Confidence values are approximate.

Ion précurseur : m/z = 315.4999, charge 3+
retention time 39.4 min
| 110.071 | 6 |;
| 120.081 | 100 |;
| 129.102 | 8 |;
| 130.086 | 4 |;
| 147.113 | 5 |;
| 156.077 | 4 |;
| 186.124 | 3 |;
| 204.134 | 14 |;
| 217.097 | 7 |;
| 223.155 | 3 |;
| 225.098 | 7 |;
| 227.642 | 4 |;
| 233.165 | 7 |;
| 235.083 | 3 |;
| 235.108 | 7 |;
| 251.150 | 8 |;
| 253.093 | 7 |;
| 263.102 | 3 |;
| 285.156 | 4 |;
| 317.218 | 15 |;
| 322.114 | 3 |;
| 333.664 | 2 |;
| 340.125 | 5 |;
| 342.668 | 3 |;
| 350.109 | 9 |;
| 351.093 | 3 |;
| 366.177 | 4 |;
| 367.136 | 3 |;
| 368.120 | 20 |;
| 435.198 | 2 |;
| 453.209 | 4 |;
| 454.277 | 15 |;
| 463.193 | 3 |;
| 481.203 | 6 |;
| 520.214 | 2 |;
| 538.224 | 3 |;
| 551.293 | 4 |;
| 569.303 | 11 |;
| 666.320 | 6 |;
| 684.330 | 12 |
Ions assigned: y1 (147.113), y2 (204.134), y3 (317.218), y4 (454.277), y4^2 (227.642), y5 (569.303), y5^2 (285.156), y6 (684.330), y6^2 (342.668), y1-18 (129.102), y1-17 (130.086), y2-18 (186.124), y6-18 (666.320), y6-18^2 (333.664), a2 (233.165), HL-28 internal (223.155), N[+0.9840]H-28 internal (225.098), FD-28 internal (235.108), HL internal (251.150), N[+0.9840]H internal (253.093), FD internal (263.102), N[+0.9840]HL internal (366.177), DN[+0.9840]H internal (368.120), DN[+0.9840]HL internal (481.203), immonium H (110.071), immonium F (120.081)
Proposed peptides:
- LFDN[+0.9840]HLGK, confident
Error: +1.6 ppm
Share of listed intensity explained: 84%
Backbone bonds with an ion: 6 of 7
Order taken from the database: L1-F2

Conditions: The sample originates from Homo sapiens. Proteins were cut into peptides with trypsin. Note that fragmentation was by HCD.